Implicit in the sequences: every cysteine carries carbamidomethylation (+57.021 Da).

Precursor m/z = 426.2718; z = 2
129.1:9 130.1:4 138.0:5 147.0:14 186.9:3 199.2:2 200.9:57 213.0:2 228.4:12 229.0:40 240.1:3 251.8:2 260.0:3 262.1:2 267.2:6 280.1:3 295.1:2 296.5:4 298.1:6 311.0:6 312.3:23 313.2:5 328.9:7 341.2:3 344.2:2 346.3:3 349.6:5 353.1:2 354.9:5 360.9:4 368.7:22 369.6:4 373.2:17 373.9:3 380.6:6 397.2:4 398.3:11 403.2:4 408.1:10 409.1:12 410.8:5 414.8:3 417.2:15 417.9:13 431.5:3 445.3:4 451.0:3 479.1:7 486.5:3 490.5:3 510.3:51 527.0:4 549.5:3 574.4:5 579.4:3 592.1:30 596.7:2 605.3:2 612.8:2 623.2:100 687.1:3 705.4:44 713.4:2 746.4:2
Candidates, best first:
1. DLLHLIK	0.50
2. DLIHLLK	0.50
Measured neutral mass: 850.529 Da
Annotated peaks for the leading candidate: {"147.0": "y1 +K", "260.0": "y2 +I", "373.2": "y3 +L", "510.3": "y4 +H", "623.2": "y5 +L", "312.3": "y5 2+", "368.7": "y6 2+ +L", "229.0": "b2 +DL", "479.1": "b4 +LH", "592.1": "b5 +L", "705.4": "b6 +I", "129.1": "y1-H2O", "200.9": "a2", "417.2": "precursor-H2O 2+"}

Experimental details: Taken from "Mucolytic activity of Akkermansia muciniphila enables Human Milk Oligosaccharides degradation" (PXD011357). The sample material stems from Akkermansia muciniphila ATCC BAA-835. The study asks whether Akkermansia muciniphila can grow on human milk and degrade human milk oligosaccharides using its mucin-degrading enzymes. Label-free proteomics compared cells grown in basal medium with purified mucin (15 h) against cells grown with 10% human milk (48 h), with 4 biological replicates each and each gel lane cut into three slices. The sample: strain: Muc T (ATCC BAA-835); material: cells; genotype: wild type; medium: basal medium with 0.5% purified mucin; time: 15 h. Proteolysis was carried out with trypsin. Fragmentation: CID; instrument: LTQ Orbitrap. Fragment tolerance: 0.5 m/z.